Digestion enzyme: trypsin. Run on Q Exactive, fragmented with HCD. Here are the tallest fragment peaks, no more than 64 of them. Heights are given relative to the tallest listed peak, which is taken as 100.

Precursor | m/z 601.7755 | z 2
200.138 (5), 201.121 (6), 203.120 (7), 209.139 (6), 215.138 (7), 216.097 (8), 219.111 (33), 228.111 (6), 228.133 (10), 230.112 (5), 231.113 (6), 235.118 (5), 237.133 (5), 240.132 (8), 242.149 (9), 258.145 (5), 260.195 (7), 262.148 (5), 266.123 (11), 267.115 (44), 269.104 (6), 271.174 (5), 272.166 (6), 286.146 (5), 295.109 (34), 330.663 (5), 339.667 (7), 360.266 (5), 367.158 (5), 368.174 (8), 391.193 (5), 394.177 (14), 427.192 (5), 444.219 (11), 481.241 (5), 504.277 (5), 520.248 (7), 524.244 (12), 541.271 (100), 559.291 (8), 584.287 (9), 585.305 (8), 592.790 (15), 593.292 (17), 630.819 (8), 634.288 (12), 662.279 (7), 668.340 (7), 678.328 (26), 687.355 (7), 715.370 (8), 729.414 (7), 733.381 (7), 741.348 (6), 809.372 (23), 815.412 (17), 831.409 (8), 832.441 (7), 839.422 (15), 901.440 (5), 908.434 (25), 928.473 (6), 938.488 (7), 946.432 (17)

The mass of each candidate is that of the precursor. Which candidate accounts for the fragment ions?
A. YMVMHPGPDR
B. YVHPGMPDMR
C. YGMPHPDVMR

Which one? A, YMVMHPGPDR. Compare the matched b and y ions: 10 for A, 1 for B and 1 for C.

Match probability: 0.99
Matched peaks:
ion	m/z
y5+	541.271
a2+	267.115
b2+	295.109
y6+	678.328
y8+	908.434
y7+	809.372
b3+	394.177
y5-NH3+	524.244
y4+	444.219
int VMH	368.174
int MV-CO	203.120
y6++	339.667
y9++	520.248
b5+	662.279
int MV	231.113
int MH	269.104
y4-NH3+	427.192
int HP	235.118
y6-H2O++	330.663
int PGPD	367.158